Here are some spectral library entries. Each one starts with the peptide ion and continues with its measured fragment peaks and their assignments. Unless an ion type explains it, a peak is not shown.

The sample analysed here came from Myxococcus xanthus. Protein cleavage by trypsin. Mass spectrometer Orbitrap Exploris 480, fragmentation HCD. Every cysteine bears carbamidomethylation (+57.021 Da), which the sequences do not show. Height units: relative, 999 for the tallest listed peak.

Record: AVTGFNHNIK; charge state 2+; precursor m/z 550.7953
252.1095 79 internal NH
260.1970 43 y2
272.1645 107 b3
311.1706 67 b4-H2O
365.1920 49 internal HNI
374.2399 86 y3
386.7088 77 y6 2+
415.2169 201 y7 2+
456.7389 129 y8-H2O 2+
457.2317 85 y8-NH3 2+
465.7433 878 y8 2+
506.2687 32 y9-H2O 2+
511.3042 110 y4
515.2825 130 y9 2+
541.7879 247 precursor-H2O 2+
542.2775 153 precursor-NH3 2+
608.3082 38 y5-NH3
625.3376 195 y5
772.4106 183 y6
812.4042 55 y7-NH3
829.4301 407 y7
841.4039 57 b8
912.4802 53 y8-H2O
913.4485 127 y8-NH3
930.4786 999 y8
954.4943 77 b9
Certainty: firm

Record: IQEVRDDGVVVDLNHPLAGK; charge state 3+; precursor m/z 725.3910
275.1716 210 y3
314.1704 107 internal VVD
353.1803 128 b3-H2O
355.2342 105 internal GVVV
425.2461 138 y8 2+
457.2202 158 b8 2+
482.7623 119 y9 2+
485.3083 662 y5
506.7569 285 b9 2+
532.2966 266 y10 2+
556.2868 149 b10 2+
581.8325 249 y11 2+
622.3697 219 y6
663.3347 148 b12 2+
719.3838 200 precursor-H2O 3+
736.4156 307 y7
845.4268 210 b15 2+
849.4988 244 y8
856.4147 103 b7
913.4396 413 b8
950.4915 137 b17 2+
958.4873 193 y18-NH3 2+
964.5215 774 y9
967.0129 191 y18 2+
967.5119 314 y18 2+ isotope
986.0183 155 b18 2+
1012.5049 999 b9
1022.5171 99 y19-NH3 2+
1031.0382 116 y19 2+
1063.5887 535 y10
1083.5786 125 a10
1111.5763 562 b10
1162.6633 188 y11
1325.6659 197 b12
1552.7839 104 b14
Certainty: firm